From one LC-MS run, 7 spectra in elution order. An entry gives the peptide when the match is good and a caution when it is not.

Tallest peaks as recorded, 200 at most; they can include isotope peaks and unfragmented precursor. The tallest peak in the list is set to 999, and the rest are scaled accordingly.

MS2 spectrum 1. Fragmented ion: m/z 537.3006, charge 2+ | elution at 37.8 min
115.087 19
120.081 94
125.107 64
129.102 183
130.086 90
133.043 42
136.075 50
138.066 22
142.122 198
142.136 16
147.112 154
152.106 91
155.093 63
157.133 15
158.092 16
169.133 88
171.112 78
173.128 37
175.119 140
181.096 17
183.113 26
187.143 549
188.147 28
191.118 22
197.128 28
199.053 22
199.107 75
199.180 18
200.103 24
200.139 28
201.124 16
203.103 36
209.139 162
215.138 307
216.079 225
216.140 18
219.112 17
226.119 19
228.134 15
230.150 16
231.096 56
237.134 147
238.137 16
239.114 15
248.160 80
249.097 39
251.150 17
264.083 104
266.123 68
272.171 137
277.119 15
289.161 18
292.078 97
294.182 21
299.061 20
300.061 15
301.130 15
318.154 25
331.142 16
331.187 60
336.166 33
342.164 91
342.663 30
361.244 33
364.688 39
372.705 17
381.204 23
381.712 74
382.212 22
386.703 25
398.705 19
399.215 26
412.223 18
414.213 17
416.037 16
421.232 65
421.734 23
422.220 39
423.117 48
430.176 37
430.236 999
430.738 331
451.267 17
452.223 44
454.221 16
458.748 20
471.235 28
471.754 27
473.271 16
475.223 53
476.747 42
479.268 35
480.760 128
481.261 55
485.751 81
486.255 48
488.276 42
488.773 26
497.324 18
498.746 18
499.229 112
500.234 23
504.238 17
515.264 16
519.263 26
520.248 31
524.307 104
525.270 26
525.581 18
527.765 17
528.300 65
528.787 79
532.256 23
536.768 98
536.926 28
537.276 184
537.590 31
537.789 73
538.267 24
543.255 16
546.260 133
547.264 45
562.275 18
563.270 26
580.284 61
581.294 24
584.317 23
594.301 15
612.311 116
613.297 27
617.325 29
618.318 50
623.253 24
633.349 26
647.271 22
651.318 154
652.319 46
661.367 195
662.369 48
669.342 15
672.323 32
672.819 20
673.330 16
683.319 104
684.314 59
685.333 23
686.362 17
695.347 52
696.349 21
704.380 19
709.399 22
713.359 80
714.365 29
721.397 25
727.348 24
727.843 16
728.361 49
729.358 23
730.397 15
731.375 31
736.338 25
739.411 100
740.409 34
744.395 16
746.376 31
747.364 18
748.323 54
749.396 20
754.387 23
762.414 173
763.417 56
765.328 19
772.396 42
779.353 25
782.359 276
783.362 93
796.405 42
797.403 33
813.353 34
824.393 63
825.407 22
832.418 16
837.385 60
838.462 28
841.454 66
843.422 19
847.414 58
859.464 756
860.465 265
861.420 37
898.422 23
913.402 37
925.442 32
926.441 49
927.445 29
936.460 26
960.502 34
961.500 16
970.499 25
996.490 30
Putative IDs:
1. LTPTHYLTK: near certain
Matched intensity: 48%; Peptide ends: one end was not made by the enzyme
Annotated peaks:
430.236 → y7++
859.464 → y7
187.143 → a2
430.738 → y7++ isotope
215.138 → b2
860.465 → y7 isotope
661.367 → y5
129.102 → y1-H2O
762.414 → y6
147.112 → y1
480.760 → y8++
612.311 → internal-PTHYL
499.229 → internal-PTHY
524.307 → y4
130.086 → y1-NH3
713.359 → b6
248.160 → y2
528.787 → precursor-NH3++
171.112 → internal-TP-CO
199.107 → internal-TP
381.712 → y6++
841.454 → y7-H2O
528.300 → precursor-H2O++
421.232 → y7-H2O++
331.187 → y5++
763.417 → y6 isotope
481.261 → y8++ isotope
695.347 → b6-H2O
136.075 → immonium Y
662.369 → y5 isotope
960.502 → y8
361.244 → y3
336.166 → internal-PTH
714.365 → b6 isotope
197.128 → b2-H2O
188.147 → a2 isotope
471.754 → y8-H2O++
318.154 → internal-PTH-H2O
500.234 → internal-PTHY isotope
421.734 → y7-H2O++ isotope
382.212 → y6++ isotope
294.182 → b3-H2O
696.349 → b6-H2O isotope
216.140 → b2 isotope
181.096 → internal-TP-H2O
414.213 → internal-HYL
372.705 → y6-H2O++
961.500 → y8 isotope
515.264 → internal-THYL
744.395 → y6-H2O
230.150 → y2-H2O
239.114 → internal-TH
301.130 → internal-HY

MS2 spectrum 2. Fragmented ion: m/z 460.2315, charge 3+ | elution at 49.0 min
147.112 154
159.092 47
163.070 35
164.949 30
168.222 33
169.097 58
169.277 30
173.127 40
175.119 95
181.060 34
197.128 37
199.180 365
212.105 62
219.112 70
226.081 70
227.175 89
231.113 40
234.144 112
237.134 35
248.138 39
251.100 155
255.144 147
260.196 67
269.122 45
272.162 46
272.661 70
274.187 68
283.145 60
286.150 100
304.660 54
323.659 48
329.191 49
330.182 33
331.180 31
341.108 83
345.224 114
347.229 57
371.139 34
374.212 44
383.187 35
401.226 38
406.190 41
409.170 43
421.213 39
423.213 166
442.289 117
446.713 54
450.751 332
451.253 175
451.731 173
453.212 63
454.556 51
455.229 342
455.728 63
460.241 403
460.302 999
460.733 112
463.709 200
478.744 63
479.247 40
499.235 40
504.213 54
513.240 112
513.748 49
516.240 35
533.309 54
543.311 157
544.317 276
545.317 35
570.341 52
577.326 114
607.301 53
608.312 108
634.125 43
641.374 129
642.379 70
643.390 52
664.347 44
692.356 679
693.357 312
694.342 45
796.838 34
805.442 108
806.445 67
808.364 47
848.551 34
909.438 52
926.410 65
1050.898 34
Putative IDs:
1. ERHPGSFDVVHV: near certain
Matched intensity: 13%; Peptide ends: one end was not made by the enzyme
Annotated peaks:
463.709 → b8++
423.213 → b3
255.144 → y2
513.240 → b9++
286.150 → b2
926.410 → b8
478.744 → y9++
212.105 → b3++
454.556 → precursor-NH3+++
323.659 → b6-H2O++
269.122 → b2-NH3
479.247 → y9++ isotope
421.213 → y8-H2O++
237.134 → y2-H2O

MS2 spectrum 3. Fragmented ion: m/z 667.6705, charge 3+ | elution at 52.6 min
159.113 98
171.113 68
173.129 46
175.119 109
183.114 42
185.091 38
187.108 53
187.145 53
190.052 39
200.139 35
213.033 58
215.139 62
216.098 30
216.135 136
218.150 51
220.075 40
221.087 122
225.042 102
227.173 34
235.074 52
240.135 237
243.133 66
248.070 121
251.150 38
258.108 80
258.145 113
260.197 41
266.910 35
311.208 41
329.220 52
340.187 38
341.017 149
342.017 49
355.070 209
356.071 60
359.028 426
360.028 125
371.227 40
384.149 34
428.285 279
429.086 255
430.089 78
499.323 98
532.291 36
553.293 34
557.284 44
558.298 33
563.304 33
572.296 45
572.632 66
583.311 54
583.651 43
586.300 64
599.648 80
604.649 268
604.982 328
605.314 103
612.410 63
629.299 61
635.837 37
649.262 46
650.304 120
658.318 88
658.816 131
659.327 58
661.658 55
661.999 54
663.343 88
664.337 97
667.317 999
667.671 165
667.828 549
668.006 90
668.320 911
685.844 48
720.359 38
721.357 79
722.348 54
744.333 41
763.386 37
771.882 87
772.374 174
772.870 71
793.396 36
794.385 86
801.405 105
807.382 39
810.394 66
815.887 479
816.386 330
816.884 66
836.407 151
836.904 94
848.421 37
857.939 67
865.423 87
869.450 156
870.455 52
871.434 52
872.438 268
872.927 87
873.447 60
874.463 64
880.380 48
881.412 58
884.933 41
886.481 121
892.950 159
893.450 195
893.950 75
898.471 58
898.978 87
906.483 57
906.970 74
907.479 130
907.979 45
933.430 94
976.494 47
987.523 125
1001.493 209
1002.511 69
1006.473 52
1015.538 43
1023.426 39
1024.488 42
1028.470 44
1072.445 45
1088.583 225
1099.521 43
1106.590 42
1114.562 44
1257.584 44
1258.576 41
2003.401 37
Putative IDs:
1. SKLETAIGSHQQAMEELK isolated at M+1: very likely
Matched intensity: 11%
Annotated peaks:
893.450 → y16++ isotope
892.950 → y16++
836.407 → y15++
216.135 → b2
836.904 → y15++ isotope
771.882 → y14++
721.357 → y13++
893.950 → y16++ 2nd isotope
629.299 → y11++
661.658 → precursor-NH3+++
661.999 → precursor-NH3+++ isotope
329.220 → b3
685.844 → y12++
976.494 → y8
1257.584 → y11
311.208 → b3-H2O
260.197 → y2
371.227 → y3-H2O
720.359 → y6
848.421 → y7

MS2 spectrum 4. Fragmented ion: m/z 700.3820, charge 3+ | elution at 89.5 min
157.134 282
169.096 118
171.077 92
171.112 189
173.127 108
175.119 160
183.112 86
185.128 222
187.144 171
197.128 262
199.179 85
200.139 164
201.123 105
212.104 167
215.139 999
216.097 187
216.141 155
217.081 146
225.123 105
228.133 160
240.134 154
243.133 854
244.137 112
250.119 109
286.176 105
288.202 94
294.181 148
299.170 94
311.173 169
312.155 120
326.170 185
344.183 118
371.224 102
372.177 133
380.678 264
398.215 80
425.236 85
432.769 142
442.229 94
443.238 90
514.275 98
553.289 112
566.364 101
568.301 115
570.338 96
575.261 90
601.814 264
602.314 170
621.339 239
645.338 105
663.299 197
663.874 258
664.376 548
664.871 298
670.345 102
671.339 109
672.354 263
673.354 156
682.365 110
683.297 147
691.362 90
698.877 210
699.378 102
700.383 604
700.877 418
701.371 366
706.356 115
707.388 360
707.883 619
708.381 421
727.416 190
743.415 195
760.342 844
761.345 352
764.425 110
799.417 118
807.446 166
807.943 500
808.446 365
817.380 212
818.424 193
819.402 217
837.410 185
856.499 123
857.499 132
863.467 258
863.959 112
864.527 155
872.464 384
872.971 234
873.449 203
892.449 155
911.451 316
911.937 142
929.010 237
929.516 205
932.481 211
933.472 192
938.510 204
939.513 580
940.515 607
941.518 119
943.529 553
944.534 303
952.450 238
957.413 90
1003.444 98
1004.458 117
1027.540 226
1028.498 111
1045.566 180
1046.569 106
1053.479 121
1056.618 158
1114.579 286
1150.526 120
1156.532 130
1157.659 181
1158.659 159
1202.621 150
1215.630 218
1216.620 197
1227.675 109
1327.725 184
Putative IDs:
1. ELLESISPALLNHLQ(+0.98)GHAR: long shot
2. ELLESISPALLN(+0.98)HLQGHAR: long shot
The fragments leave the site open.
Annotated peaks, taking the likeliest candidate:
215.139 → a2
243.133 → b2
707.883 → y13++
940.515 → b9
700.383 → precursor+++
664.376 → y12++
807.943 → y15++
708.381 → y13++ isotope
872.464 → y16++
808.446 → y15++ isotope
863.467 → y16-H2O++
929.010 → y17++
872.971 → y16++ isotope
929.516 → y17++ isotope
933.472 → y8
1327.725 → y12
175.119 → y1
216.141 → a2 isotope
941.518 → b9 isotope
799.417 → y15-NH3++
244.137 → b2 isotope
682.365 → y6
764.425 → y14++
225.123 → b2-H2O

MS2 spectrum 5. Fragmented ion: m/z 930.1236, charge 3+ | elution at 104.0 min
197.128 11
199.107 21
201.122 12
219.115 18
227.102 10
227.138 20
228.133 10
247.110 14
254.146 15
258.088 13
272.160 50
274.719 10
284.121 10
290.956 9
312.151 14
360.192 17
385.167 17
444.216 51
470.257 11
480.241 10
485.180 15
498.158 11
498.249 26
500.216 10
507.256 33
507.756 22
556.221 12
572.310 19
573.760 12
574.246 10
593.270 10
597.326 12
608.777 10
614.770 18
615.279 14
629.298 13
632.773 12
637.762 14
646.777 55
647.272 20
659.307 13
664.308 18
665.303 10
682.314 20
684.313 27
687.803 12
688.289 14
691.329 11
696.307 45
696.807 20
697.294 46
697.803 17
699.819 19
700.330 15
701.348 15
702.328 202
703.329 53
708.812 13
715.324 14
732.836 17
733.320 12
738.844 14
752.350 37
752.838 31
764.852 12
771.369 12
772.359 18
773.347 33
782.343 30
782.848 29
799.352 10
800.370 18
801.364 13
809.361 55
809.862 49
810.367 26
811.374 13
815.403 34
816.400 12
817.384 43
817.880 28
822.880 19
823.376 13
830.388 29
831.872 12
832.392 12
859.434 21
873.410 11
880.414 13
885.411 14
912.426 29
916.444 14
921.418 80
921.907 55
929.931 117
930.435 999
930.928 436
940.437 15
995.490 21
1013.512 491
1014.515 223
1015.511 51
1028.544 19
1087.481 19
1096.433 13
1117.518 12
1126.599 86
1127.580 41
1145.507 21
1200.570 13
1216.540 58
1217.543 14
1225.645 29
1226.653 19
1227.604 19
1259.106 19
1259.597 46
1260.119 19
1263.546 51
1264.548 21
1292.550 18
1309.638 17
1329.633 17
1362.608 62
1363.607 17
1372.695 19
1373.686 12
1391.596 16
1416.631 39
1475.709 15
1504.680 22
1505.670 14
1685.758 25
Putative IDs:
1. VATPVDW(+31.99)KEGDSVM(+15.99)VLPTIPEEEAK: long shot
Annotated peaks:
1013.512 → y9
1014.515 → y9 isotope
702.328 → y6
1126.599 → y10
703.329 → y6 isotope
1015.511 → y9 2nd isotope
272.160 → b3
1259.597 → y22++ isotope
815.403 → y7
507.256 → y9++
773.347 → b14-H2O++
782.343 → b14++
1225.645 → y11
782.848 → b14++ isotope
912.426 → b8-NH3
684.313 → y6-H2O
498.249 → y9-H2O++
507.756 → y9++ isotope
199.107 → internal-TP
995.490 → y9-H2O
822.880 → b15-H2O++
1259.106 → y22++
1372.695 → y12
699.819 → b13-H2O++
1226.653 → y11 isotope
219.115 → internal-VM(+15.99)-CO
360.192 → internal-M(+15.99)VL
1309.638 → y23++
254.146 → b3-H2O
700.330 → b13-NH3++
247.110 → internal-VM(+15.99)
916.444 → y8
659.307 → b12++
823.376 → b15-H2O++ isotope
201.122 → y2-NH3
831.872 → b15++
816.400 → y7 isotope
556.221 → internal-PEEEA
197.128 → internal-PV
227.102 → internal-PE

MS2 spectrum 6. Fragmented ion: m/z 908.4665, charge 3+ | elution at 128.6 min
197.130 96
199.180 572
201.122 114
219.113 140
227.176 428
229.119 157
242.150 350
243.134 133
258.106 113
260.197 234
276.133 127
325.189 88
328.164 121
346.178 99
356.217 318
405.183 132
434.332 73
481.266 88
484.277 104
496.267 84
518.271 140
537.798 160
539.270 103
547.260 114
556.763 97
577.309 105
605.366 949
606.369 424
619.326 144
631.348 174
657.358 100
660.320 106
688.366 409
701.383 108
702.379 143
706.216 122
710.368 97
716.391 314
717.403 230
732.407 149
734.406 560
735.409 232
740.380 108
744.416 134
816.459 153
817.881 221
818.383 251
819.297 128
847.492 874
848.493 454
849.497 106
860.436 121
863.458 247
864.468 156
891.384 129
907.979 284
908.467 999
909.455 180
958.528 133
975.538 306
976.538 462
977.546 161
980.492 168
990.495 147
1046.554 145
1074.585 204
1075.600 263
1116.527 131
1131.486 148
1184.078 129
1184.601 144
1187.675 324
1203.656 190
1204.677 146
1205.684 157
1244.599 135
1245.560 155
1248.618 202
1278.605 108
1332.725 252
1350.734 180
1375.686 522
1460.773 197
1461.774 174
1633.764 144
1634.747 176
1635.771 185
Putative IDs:
1. LLEFQLALKDCEECIQLEPTFIK: near certain
Matched intensity: 43%
Annotated peaks:
908.467 → precursor+++
605.366 → y5
847.492 → y7
199.180 → a2
734.406 → y6
848.493 → y7 isotope
227.176 → b2
606.369 → y5 isotope
356.217 → b3
716.391 → y6-H2O
975.538 → y8
818.383 → b14++
260.197 → y2
735.409 → y6 isotope
1635.771 → b14
631.348 → b5
990.495 → y17++
1184.601 → y20++
958.528 → y8-NH3
328.164 → internal-PTF-H2O
849.497 → y7 2nd isotope
484.277 → internal-IQLE
346.178 → internal-PTF

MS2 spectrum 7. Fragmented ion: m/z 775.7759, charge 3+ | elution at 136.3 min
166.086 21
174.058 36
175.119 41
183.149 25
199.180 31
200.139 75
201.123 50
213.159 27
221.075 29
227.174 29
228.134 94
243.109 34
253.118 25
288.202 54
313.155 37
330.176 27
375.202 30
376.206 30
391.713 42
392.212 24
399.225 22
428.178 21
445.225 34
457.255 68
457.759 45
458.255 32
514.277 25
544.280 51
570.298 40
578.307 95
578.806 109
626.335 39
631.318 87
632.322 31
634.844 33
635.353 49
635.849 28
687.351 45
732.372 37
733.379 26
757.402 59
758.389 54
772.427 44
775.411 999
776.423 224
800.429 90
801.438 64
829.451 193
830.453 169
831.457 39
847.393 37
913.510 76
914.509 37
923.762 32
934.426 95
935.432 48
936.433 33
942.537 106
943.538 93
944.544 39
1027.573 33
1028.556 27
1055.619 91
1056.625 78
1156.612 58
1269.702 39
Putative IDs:
1. RDSNLTLLNQLLLGLQQDLR isolated at M+2: near certain
Matched intensity: 45%
Annotated peaks:
829.451 → y7
830.453 → y7 isotope
578.806 → b10++ isotope
942.537 → y8
578.307 → b10++
228.134 → internal-NL
943.538 → y8 isotope
1055.619 → y9
800.429 → b7
1056.625 → y9 isotope
913.510 → b8
200.139 → internal-NL-CO
457.255 → b8++
801.438 → b7 isotope
288.202 → y2
687.351 → b6
457.759 → b8++ isotope
772.427 → y6
391.713 → b7-H2O++
175.119 → y1
831.457 → y7 2nd isotope
944.544 → y8 2nd isotope
626.335 → b11-NH3++
914.509 → b8 isotope
243.109 → internal-NQ
634.844 → b11++
199.180 → internal-LL-CO
227.174 → internal-LL
330.176 → y5++
514.277 → b9++
392.212 → b7-H2O++ isotope

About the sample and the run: Species of origin: Cricetulus griseus. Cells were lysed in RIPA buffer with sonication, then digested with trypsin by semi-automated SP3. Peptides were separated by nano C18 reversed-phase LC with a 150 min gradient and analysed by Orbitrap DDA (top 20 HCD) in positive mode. Recorded for this sample: strain: CHO-K1 (monoclonal antibody producing); material: cells; medium: SFM-II; treatment: temperature shift to 31 °C. Protein cleavage by trypsin. Setup: Orbitrap Eclipse, HCD.